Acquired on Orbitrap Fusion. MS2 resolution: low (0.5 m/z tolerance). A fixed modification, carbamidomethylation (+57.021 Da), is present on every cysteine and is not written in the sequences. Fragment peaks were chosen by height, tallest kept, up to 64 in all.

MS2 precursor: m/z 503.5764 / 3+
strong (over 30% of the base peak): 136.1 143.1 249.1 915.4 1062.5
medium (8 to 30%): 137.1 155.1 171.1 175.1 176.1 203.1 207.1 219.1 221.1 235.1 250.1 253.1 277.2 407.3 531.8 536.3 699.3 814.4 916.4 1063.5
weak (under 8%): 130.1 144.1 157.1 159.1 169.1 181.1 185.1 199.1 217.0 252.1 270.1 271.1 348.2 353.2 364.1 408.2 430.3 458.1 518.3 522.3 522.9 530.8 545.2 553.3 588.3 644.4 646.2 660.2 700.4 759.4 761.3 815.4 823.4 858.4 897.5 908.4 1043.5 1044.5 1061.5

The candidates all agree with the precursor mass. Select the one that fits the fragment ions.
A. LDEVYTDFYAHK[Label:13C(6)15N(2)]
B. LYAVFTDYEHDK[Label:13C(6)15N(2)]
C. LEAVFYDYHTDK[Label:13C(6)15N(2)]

Option B. Per candidate, the matched b and y ions number 1 for A, 12 for B and 2 for C.

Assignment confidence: very strong
Identified fragments: Y immonium (136.1), y1 (155.1), a2 (249.1), y2-H2O (252.1), y2-NH3 (253.1), y2 (270.1), b2 (277.2), b3 (348.2), y3 (407.3), y3 13C (408.2), y4-H2O (518.3), y8²⁺ (531.8), y4 (536.3), y5 (699.3), y5 13C (700.4), y6 (814.4), y6 13C (815.4), y7 (915.4), y7 13C (916.4), y8 (1062.5), y8 13C (1063.5)